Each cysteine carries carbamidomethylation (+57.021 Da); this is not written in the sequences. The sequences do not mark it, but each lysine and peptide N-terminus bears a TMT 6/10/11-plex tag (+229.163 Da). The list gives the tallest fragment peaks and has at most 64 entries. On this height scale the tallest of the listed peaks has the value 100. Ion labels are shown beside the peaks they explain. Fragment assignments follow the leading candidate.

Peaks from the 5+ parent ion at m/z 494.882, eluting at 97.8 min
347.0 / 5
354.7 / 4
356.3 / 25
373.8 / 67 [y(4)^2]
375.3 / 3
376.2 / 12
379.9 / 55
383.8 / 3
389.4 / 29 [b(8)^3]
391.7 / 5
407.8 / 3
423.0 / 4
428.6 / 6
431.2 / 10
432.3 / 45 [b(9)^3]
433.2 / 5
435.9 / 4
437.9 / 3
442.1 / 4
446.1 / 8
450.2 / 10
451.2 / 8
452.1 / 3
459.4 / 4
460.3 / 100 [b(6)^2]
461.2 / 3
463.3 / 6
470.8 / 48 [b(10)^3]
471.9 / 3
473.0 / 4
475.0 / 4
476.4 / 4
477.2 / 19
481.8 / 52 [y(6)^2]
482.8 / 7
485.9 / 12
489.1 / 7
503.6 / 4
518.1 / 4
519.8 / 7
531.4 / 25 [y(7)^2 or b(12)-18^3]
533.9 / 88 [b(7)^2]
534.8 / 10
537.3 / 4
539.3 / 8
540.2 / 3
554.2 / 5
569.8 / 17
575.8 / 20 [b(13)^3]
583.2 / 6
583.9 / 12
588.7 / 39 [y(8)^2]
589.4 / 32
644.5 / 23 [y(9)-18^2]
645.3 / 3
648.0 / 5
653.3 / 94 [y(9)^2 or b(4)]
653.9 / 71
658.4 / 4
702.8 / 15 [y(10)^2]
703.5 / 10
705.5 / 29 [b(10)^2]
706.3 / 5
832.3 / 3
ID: LRPGEHFVEDVTDTLKR
Conf.: 0.99
Monoisotopic mass: 2469.3746 Da; Cleavages seen: 7 of 16; Precursor neutral mass: 2469.374 Da

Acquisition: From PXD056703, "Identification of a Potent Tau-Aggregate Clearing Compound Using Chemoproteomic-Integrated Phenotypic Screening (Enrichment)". The analysed material came from Homo sapiens. The enzyme used for digestion was trypsin. Instrument used: Orbitrap Fusion Lumos. Fragmentation used: CID. Fragments were measured at unit resolution, so match them within 0.5 m/z.